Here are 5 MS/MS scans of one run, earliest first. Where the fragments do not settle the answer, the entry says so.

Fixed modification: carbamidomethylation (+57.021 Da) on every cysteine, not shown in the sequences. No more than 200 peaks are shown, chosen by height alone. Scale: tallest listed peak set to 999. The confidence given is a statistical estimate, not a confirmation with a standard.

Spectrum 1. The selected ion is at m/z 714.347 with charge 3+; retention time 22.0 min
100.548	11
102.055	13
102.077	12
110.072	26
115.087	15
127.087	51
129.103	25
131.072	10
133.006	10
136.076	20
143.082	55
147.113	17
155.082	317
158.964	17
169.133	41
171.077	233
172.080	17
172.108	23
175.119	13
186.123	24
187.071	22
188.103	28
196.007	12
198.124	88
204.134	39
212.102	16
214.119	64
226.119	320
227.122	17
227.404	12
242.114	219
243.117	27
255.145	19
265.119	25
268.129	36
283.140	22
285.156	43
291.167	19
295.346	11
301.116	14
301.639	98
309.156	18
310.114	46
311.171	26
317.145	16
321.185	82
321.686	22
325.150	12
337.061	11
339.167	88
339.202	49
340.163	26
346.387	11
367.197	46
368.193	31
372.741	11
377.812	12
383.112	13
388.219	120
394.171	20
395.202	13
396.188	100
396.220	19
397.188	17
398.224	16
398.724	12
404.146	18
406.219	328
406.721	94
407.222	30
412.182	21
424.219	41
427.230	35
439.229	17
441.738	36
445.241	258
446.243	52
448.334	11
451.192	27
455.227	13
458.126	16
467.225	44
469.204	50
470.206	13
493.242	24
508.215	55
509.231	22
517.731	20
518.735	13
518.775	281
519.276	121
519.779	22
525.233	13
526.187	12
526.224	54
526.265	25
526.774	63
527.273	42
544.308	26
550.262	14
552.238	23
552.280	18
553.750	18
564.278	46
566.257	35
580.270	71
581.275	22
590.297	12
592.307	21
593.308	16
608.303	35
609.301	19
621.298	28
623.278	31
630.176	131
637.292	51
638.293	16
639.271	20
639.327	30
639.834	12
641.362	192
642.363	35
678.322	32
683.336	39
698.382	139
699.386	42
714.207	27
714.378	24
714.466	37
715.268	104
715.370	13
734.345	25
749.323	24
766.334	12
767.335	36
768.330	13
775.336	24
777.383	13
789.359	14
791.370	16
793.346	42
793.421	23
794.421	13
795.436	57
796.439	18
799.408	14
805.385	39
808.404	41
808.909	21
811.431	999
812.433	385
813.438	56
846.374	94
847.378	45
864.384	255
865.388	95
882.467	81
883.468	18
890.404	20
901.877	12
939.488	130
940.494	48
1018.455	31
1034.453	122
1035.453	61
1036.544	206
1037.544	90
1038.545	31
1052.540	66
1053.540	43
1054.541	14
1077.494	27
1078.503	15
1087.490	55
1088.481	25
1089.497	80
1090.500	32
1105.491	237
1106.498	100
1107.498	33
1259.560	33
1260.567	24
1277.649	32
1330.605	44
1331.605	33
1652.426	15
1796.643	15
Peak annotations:
147.11 y1 +K
204.13 y2 +G
291.17 y3 +S
388.22 y4 +P
445.24 y5 +G
544.31 y6 +V
641.36 y7 +P
321.19 y7++
698.38 y8 +G
811.43 y9 +P[Oxidation]
406.22 y9++
882.47 y10 +A
441.74 y10++
939.49 y11 +G
1036.54 y12 +P
518.78 y12++
1277.65 y15 +P[Oxidation]GA
639.33 y15++
808.40 y19++
187.07 b2 +GE
301.12 b4 +GG
469.20 b6 +PA
526.22 b7 +G
623.28 b8 +P
793.35 b10 +P[Oxidation]G
864.38 b11 +A
1034.45 b13 +P[Oxidation]G
1105.49 b14 +A
1259.56 b16 +PG
1330.61 b17 +A
129.10 y1-H2O
186.12 y2-H2O
427.23 y5-H2O
214.12 y5-H2O++
793.42 y9-H2O
799.41 y19-H2O++
451.19 b6-H2O
508.22 b7-H2O
775.34 b10-H2O
846.37 b11-H2O
1087.49 b14-H2O
1077.49 a14
127.09 internal GP-CO
143.08 internal P[Oxidation]G-CO
155.08 internal GP
171.08 internal P[Oxidation]G
212.10 internal GGP
226.12 internal GPA
242.11 internal P[Oxidation]GA
268.13 internal GPP[Oxidation]
283.14 internal GGPA
311.17 internal GPVG
325.15 internal GPP[Oxidation]G
339.17 internal AGPP[Oxidation]
367.20 internal P[Oxidation]GPV
396.19 internal P[Oxidation]GAPG
412.18 internal P[Oxidation]GAP[Oxidation]G
424.22 internal P[Oxidation]GPVG
467.23 internal P[Oxidation]GAPGA
493.24 internal PAGPP[Oxidation]G
509.23 internal PP[Oxidation]GAP[Oxidation]G
102.06 imm E
172.08 internal P[Oxidation]G isotope
227.12 internal GPA isotope
243.12 internal P[Oxidation]GA isotope
321.69 y7++ isotope
397.19 internal P[Oxidation]GAPG isotope
406.72 y9++ isotope
407.22 y9++ 2nd isotope
446.24 y5 isotope
470.21 b6 isotope
519.28 y12++ isotope
519.78 y12++ 2nd isotope
639.83 y15++ isotope
642.36 y7 isotope
699.39 y8 isotope
794.42 y9-H2O isotope
808.91 y19++ isotope
812.43 y9 isotope
813.44 y9 2nd isotope
847.38 b11-H2O isotope
865.39 b11 isotope
883.47 y10 isotope
940.49 y11 isotope
1035.45 b13 isotope
1037.54 y12 isotope
1038.55 y12 2nd isotope
1078.50 a14 isotope
1106.50 b14 isotope
1107.50 b14 2nd isotope
1260.57 b16 isotope
1331.61 b17 isotope
Proposed sequence: GEGGPAGPP[Oxidation]GAP[Oxidation]GAPGAP[Oxidation]GPVGPSGK
Est. probability: 65%
Alternatives: anything else (35%)

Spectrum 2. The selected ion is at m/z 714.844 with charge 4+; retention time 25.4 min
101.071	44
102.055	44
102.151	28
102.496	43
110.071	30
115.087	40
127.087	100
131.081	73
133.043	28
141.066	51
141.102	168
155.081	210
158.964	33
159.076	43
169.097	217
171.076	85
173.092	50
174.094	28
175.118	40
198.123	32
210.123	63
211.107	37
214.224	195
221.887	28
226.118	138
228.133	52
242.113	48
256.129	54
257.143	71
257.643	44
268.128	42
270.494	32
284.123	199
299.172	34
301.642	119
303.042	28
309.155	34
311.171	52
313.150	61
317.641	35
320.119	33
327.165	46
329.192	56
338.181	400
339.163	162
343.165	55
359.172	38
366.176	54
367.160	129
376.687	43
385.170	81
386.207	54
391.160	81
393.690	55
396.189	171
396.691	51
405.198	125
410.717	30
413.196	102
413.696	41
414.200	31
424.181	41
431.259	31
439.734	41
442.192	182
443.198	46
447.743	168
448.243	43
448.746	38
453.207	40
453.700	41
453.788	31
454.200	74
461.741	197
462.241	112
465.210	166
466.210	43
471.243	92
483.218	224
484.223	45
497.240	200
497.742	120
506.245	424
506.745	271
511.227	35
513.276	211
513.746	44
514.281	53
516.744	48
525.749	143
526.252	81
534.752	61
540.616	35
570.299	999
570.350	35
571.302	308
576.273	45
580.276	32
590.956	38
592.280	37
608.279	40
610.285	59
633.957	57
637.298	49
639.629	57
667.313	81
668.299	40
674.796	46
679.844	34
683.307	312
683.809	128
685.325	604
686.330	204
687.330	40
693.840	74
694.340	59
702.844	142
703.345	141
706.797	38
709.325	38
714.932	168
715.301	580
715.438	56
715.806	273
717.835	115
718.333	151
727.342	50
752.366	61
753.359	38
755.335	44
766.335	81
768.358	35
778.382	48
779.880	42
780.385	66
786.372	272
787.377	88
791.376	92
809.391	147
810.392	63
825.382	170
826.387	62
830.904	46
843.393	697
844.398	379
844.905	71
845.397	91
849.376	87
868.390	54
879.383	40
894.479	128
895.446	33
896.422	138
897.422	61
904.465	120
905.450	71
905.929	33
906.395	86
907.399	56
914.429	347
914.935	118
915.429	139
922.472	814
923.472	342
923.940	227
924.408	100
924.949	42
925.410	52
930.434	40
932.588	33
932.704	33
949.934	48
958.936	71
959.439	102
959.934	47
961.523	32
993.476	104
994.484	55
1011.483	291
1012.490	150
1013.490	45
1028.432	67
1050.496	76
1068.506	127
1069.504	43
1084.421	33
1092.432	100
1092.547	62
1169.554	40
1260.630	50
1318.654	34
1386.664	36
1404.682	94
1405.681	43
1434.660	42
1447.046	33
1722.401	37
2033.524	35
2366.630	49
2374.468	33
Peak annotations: none made
Proposed sequence: none found

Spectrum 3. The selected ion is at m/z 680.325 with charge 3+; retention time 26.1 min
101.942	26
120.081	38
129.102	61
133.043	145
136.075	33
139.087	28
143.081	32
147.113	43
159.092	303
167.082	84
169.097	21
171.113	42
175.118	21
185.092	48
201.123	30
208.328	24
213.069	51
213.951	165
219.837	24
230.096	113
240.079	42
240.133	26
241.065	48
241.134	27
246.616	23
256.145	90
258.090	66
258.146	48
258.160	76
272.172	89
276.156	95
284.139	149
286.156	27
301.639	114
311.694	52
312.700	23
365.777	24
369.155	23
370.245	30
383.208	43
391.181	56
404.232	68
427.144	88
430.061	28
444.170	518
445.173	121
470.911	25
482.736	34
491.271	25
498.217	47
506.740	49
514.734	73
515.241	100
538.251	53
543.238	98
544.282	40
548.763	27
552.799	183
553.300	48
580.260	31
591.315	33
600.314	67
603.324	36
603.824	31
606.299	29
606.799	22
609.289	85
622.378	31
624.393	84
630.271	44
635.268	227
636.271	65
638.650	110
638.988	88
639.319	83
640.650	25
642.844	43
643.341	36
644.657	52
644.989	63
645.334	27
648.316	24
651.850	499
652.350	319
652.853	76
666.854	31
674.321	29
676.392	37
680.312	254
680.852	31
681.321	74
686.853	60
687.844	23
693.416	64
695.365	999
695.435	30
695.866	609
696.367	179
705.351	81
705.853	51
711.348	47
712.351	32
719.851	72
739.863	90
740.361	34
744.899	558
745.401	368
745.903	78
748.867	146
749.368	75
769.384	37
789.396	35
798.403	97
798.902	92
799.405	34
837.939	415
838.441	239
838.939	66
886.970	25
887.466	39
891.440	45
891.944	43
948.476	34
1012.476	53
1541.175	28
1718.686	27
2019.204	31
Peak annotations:
175.12 y1 +R
272.17 y2 +P
624.39 y5 +PVR
606.30 y10++
705.35 y12++ +PT
748.87 y13++ +S
798.40 y14++ +V
891.44 y15++ +W
258.09 b2 +CP
444.17 b3 +W
543.24 b4 +V
630.27 b5 +S
648.32 y11-NH3++
739.86 y13-H2O++
789.40 y14-H2O++
240.08 b2-H2O
133.04 a1
230.10 a2
515.24 a4
674.32 parent-H2O+++
383.21 internal PWV
159.09 imm W
445.17 b3 isotope
606.80 y10++ isotope
705.85 y12++ isotope
740.36 y13-H2O++ isotope
749.37 y13++ isotope
798.90 y14++ isotope
799.41 y14++ 2nd isotope
891.94 y15++ isotope
Proposed sequence: CPWVSPTP[Oxidation]AENCPVRPR
Est. probability: 55%
Alternatives: CPWVSPTPAENCP[Oxidation]VRPR (10%); anything else (35%)
Localization is not certain.

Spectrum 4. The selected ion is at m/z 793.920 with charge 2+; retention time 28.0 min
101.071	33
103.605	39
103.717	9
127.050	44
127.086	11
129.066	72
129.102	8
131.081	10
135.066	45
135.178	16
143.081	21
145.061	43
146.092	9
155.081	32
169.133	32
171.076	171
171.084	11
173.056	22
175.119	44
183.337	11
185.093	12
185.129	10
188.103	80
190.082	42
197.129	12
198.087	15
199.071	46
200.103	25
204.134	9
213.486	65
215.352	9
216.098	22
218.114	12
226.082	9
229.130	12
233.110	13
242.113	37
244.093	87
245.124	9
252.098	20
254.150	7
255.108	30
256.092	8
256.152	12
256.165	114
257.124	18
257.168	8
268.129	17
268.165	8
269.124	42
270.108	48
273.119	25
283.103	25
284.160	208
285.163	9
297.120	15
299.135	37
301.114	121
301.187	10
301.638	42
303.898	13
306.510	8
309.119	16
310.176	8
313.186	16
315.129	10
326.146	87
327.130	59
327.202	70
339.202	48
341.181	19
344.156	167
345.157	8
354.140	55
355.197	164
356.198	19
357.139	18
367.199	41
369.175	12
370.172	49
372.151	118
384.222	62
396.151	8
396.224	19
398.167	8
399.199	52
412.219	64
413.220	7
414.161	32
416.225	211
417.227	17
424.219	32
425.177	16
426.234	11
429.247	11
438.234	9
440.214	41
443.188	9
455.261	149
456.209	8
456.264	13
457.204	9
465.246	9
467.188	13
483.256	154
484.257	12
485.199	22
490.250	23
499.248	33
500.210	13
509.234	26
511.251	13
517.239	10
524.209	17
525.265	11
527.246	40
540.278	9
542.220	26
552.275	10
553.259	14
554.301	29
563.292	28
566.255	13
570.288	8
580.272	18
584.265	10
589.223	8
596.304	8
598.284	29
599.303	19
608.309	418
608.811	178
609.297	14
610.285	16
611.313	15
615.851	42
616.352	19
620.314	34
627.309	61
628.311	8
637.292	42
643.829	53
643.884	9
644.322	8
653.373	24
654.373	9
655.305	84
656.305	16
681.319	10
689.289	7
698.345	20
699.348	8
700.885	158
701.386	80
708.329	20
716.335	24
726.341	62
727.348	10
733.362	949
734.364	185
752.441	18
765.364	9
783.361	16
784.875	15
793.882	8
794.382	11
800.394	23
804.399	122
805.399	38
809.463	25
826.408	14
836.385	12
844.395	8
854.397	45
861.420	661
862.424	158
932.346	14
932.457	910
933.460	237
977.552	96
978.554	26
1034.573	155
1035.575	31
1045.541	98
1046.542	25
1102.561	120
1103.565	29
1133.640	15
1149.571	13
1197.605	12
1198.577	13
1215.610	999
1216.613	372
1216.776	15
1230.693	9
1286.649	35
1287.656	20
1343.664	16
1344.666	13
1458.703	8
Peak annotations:
175.12 y1 +R
554.30 y6
653.37 y7 +V
752.44 y8 +V
809.46 y9 +G
977.55 y11 +PA
1034.57 y12 +G
1133.64 y13 +V
1230.69 y14 +P
615.85 y14++
700.89 y16++ +P[Oxidation]G
357.14 b4
553.26 b6 +PV
610.29 b7 +G
525.27 a6
616.35 y14++ isotope
654.37 y7 isotope
701.39 y16++ isotope
978.55 y11 isotope
1035.58 y12 isotope
Proposed sequence: GEP[Oxidation]GPVGPAGVVGPAGPR
Est. probability: 40%
Alternatives: anything else (60%)

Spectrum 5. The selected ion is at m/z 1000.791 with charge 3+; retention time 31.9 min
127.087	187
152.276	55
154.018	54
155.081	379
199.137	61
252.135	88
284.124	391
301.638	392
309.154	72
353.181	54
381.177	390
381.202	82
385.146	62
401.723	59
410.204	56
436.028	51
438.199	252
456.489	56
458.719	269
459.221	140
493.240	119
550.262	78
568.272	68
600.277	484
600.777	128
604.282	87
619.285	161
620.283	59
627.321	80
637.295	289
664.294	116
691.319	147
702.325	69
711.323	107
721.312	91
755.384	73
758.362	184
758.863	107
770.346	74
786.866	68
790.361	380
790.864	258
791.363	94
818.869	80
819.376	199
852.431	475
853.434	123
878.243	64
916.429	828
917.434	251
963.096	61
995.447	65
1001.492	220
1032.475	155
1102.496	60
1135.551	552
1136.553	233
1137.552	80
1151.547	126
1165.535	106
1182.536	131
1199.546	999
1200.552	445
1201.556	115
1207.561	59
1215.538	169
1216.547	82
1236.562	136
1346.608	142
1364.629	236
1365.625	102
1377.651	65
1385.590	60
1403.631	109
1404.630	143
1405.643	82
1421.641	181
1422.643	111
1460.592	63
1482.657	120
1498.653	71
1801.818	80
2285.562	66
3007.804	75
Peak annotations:
604.28 y6
691.32 y7 +S
819.38 y9 +GA
916.43 y10 +P
458.72 y10++
1102.50 y12 +GE
1199.55 y13 +P
600.28 y13++
1482.66 y16 +PGE
790.36 y17++ +P
818.87 y18++ +G
1182.54 y25++
1346.61 y29++
155.08 b2 +GP
252.14 b3 +P
309.15 b4 +G
493.24 b6 +PS
550.26 b7 +G
637.30 b8 +S
1032.48 b12
1236.56 b14 +GF
1364.63 b15 +Q
1421.64 b16 +G
1801.82 b20
627.32 y7-CH4SO
755.38 y9-CH4SO
852.43 y10-CH4SO
1135.55 y13-CH4SO
758.36 y17-CH4SO++
619.29 b8-H2O
1403.63 b16-H2O
127.09 a2
284.12 internal PGE
381.18 internal PPGE
438.20 internal PGEPG
459.22 y10++ isotope
600.78 y13++ isotope
620.28 b8-H2O isotope
758.86 y17-CH4SO++ isotope
790.86 y17++ isotope
791.36 y17++ 2nd isotope
853.43 y10-CH4SO isotope
917.43 y10 isotope
1136.55 y13-CH4SO isotope
1137.55 y13-CH4SO 2nd isotope
1200.55 y13 isotope
1201.56 y13 2nd isotope
1365.63 b15 isotope
1404.63 b16-H2O isotope
1405.64 b16-H2O 2nd isotope
1422.64 b16 isotope
Proposed sequence: GPPGPSGSP[Oxidation]GPQGFQGPPGEPGEPGASGAM[Oxidation]GPR
Est. probability: 60%
Alternatives: GPPGPSGSP[Oxidation]GPQGFQGPPGEPGEPGASGAMGP[Oxidation]R (10%); anything else (30%)
Localization is not certain.

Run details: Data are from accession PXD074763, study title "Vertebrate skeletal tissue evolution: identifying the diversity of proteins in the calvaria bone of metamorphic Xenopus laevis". The sample comes from Xenopus laevis. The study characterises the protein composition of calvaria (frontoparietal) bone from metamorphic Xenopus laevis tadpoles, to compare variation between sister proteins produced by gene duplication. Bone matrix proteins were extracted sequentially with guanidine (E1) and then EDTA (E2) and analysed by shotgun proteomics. Recorded for this sample: material: calvaria bone (frontoparietal); time: stage NF60 (metamorphic tadpole). Protease for the digest: trypsin. The measurements used Q Exactive HF-X as the mass spectrometer and HCD for fragmentation.